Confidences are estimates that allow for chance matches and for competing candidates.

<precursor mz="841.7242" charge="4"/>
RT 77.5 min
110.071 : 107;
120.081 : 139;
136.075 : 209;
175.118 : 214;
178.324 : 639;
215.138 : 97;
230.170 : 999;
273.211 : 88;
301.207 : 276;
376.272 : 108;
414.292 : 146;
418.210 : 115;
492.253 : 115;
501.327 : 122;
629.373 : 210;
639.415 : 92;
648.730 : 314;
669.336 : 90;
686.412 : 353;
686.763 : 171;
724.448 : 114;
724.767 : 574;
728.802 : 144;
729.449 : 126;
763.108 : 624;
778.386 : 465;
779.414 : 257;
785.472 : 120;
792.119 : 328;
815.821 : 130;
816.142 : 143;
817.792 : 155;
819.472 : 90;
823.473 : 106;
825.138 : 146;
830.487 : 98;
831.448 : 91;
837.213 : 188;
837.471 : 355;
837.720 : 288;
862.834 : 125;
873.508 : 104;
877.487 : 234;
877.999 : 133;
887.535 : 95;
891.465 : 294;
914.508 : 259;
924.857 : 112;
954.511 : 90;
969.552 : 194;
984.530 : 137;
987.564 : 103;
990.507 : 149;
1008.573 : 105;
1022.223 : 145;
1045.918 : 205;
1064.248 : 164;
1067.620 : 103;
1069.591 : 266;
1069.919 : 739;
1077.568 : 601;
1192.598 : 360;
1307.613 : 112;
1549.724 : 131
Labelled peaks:
Y immonium 136.075
y1 175.118
intact tag 230.170
a1 273.211
b1 301.207
b2 414.292
y3-NH3 418.210
y4 492.253
b3 501.327
b4 629.373
b12+++ 648.730
b5 686.412
b14+++ 724.767
b10++ 729.449
b15+++ 763.108
y7 778.386
b6 785.472
b16+++ 792.119
b17+++ 825.138
parent-H2O++++ 837.213
parent-NH3++++ 837.471
parent-NH3++++ isotope 837.720
b18+++ 862.834
y8 891.465
b7 914.508
b8-NH3 984.530
y10 1077.568
y11 1192.598
y12 1307.613
y14 1549.724
Hits:
* [+229.1629]-ALSQGVESVK[+229.1629]K[+229.1629]EIDDSVLGQTGPYR	near certain, 99%
Modified residues: a TMT 6/10/11-plex tag on the N-terminus, a TMT 6/10/11-plex tag on K10 and a TMT 6/10/11-plex tag on K11
Monoisotopic mass: 3362.8654 Da
Precursor mass error: +0.7 ppm
Matched intensity: 60%
Bond coverage: 18 of 24
Protein match: Mitochondrial import inner membrane translocase subunit TIM44 (TIMM44, O43615)
Position in protein: 178-202
Measured neutral mass: 3362.868 Da
Order not fixed by the main ion series: S8-K10, G19-T21, G22-Y24

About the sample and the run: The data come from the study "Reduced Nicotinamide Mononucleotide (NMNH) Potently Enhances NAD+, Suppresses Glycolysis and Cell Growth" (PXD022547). The sample comes from Homo sapiens. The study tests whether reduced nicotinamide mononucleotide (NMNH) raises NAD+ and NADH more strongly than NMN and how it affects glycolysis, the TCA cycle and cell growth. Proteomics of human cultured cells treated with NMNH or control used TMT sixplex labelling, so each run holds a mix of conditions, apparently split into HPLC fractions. Recorded for this sample: material: cultured cells. Digestion of the proteins employed trypsin. Instrument = Orbitrap Fusion Lumos; fragmentation = HCD.